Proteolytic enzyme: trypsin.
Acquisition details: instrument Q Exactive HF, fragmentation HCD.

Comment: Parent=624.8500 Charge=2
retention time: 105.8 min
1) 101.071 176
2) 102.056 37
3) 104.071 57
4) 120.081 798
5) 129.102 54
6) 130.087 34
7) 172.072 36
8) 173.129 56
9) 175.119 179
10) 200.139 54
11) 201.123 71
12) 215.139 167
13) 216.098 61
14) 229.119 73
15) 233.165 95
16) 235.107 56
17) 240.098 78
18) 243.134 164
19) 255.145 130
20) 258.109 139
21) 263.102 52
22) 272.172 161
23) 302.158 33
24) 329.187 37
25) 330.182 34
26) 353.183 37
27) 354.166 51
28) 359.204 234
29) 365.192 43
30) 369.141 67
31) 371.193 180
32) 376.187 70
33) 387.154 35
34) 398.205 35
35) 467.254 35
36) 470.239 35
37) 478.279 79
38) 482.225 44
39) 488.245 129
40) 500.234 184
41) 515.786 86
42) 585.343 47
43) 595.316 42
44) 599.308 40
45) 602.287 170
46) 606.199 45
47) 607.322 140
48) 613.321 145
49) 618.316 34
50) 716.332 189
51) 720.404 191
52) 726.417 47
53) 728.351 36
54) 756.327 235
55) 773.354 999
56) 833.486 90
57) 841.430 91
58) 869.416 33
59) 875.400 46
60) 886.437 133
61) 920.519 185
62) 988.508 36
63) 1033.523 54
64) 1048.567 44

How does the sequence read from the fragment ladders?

Precursor m/z 624.8500 at 2+ works out to 1247.685 Da neutral mass.

y series, reading in from the C-terminus, initial value water plus a proton (19.018):
y1 175.119: +156.101 = R
y2 365.192: +190.073 = W(+3.99)
y3 478.279: +113.087 = L/I
y4 607.322: +129.043 = E
y5 720.404: +113.082 = L/I
y6 833.486: +113.082 = L/I
y7 920.519: +87.033 = S
y8 1048.567: +128.048 = Q
Taking the last y ion from MH+ leaves 200.13 = a mass that would fit L/I + S, or T + V

Reading the b ions from the N-terminus, with a proton (1.007) as the start:
b2 201.123: +200.116 = a mass that would fit L/I + S, or T + V
b3 329.187: +128.064 = Q

That gives [200.116]QSLLELW[Trp->Kynurenin]R; these steps do not settle the rest. Read L as L or I.

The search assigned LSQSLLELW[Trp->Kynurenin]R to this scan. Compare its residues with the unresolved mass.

The gap of 200.116 is LS, calculated 200.116.
Whole peptide: calculated 1247.687 Da, measured 1247.685.

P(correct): 90%
Annotation: y1+ = 175.119, y2+ = 365.192, y3+ = 478.279, y4+ = 607.322, y5+ = 720.404, y6+ = 833.486, y7+ = 920.519, y8+ = 1048.567, b2+ = 201.123, b3+ = 329.187, y8-H2O++ = 515.786, b4-H2O+ = 398.205, a2+ = 173.129, Imm-Q = 101.071, Imm-E = 102.056